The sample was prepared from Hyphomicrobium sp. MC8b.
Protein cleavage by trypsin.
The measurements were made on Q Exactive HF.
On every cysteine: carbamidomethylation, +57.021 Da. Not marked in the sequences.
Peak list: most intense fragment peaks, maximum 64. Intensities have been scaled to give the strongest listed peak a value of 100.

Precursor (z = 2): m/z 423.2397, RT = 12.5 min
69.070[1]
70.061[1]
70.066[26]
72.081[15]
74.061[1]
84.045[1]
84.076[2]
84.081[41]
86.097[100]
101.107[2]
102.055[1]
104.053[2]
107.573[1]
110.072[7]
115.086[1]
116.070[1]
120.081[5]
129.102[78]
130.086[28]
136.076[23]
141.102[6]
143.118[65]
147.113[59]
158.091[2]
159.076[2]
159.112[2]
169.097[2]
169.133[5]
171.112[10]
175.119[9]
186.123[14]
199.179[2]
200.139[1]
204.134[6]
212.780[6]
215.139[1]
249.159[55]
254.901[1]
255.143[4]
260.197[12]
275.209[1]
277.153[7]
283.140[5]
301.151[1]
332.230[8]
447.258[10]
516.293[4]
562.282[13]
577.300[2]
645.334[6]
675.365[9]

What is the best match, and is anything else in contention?
1) GLIDDGKK [confident, 99%]

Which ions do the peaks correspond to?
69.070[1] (?)
70.061[1] (?)
70.066[26] (?)
72.081[15] (?)
74.061[1] (?)
84.045[1] (?)
84.076[2] (?)
84.081[41] (imm(K-NH3))
86.097[100] (imm(L/I))
101.107[2] (imm(K))
102.055[1] (?)
104.053[2] (?)
107.573[1] (?)
110.072[7] (?)
115.086[1] (?)
116.070[1] (?)
120.081[5] (?)
129.102[78] (y1-H2O)
130.086[28] (y1-NH3)
136.076[23] (?)
141.102[6] (?)
143.118[65] (a2)
147.113[59] (y1)
158.091[2] (?)
159.076[2] (?)
159.112[2] (?)
169.097[2] (?)
169.133[5] (?)
171.112[10] (b2)
175.119[9] (?)
186.123[14] (internal GK)
199.179[2] (?)
200.139[1] (?)
204.134[6] (?)
212.780[6] (?)
215.139[1] (?)
249.159[55] (?)
254.901[1] (?)
255.143[4] (?)
260.197[12] (?)
275.209[1] (y2)
277.153[7] (?)
283.140[5] (?)
301.151[1] (internal DGK)
332.230[8] (y3)
447.258[10] (y4)
516.293[4] (?)
562.282[13] (y5)
577.300[2] (?)
645.334[6] (?)
675.365[9] (y6)